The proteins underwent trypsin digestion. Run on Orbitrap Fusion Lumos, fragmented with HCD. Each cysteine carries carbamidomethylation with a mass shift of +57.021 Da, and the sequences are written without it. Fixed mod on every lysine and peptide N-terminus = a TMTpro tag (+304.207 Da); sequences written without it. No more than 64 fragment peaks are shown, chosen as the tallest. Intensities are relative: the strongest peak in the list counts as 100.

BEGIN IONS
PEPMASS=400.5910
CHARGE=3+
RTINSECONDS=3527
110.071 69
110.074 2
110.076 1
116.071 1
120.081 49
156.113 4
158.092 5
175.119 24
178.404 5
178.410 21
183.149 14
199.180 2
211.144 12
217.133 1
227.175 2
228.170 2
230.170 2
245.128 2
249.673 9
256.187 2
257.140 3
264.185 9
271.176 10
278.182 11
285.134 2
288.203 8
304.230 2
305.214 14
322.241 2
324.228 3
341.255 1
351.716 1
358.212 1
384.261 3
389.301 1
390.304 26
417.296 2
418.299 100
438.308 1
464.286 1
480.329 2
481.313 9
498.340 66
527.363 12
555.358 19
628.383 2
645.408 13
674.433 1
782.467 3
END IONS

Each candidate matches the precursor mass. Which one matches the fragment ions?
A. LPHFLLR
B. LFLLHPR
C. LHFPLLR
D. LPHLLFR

Best fit: C
b and y ions matched to peaks: 4 for A, 3 for B, 10 for C and 3 for D.

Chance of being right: 95%
Matched peaks: 110.071: imm H, 120.081: imm F, 158.092: y1-NH3, 175.119: y1, 183.149: int PL-CO, 199.180: int LL-CO, 211.144: int PL, 217.133: int FP-CO, 227.175: int LL, 245.128: int FP, 249.673: y4++, 257.140: int HF-CO, 271.176: y2-NH3, 278.182: b2++, 285.134: int HF, 288.203: y2, 305.214: tag ion, 324.228: int PLL, 351.716: b3++, 358.212: int FPL, 384.261: y3-NH3, 390.304: a1, 418.299: b1, 480.329: y4-H2O, 481.313: y4-NH3, 498.340: y4, 527.363: a2, 555.358: b2, 628.383: y5-NH3, 645.408: y5, 674.433: a3, 782.467: y6